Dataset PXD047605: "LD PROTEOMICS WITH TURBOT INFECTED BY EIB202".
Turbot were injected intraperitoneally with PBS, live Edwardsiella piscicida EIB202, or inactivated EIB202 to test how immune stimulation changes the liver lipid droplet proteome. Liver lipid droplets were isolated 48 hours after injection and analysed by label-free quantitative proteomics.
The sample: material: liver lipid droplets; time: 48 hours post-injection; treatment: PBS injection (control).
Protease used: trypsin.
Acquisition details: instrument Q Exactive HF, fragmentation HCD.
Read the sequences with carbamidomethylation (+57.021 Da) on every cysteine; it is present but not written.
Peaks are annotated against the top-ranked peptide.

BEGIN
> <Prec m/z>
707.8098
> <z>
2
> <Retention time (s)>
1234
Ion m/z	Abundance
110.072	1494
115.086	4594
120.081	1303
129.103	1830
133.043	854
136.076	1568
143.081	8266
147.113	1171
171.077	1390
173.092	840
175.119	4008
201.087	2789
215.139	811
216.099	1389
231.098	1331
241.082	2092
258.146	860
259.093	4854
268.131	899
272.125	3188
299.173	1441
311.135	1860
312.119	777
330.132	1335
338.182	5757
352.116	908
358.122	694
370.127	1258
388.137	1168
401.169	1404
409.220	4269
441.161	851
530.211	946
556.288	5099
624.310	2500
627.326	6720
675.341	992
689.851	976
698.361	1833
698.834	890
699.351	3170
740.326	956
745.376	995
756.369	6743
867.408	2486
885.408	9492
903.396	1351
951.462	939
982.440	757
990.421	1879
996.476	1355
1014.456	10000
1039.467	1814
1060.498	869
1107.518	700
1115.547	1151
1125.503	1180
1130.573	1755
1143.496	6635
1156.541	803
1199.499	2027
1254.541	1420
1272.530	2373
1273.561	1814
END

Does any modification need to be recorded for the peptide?
No, none to report.

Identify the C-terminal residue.
It is arginine (R).

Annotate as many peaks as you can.
175.119	y1
338.182	y2
409.220	y3
556.288	y4
627.326	y5
756.369	y6
885.408	y7
1014.456	y8
1143.496	y9
1272.530	y10
143.081	b2
272.125	b3
401.169	b4
530.211	b5
867.408	y7-H2O
1254.541	y10-H2O
115.086	a2
173.092	internal AE-CO
201.087	internal AE
231.098	internal EE-CO
241.082	internal EE-H2O
259.093	internal EE
312.119	internal AEE-H2O
330.132	internal AEE
370.127	internal EEE-H2O
388.137	internal EEE
120.081	Imm-F
136.076	Imm-Y

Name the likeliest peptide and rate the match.
AAEEEEEAFAYR (99%)

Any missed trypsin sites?
No missed cleavages.

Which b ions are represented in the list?
b2, b3, b4 and b5.

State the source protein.
Vesicle amine transport 1 (vat1, A0A6A4SKG7), residues 57 to 68 (other genes whose proteins hold it: 1).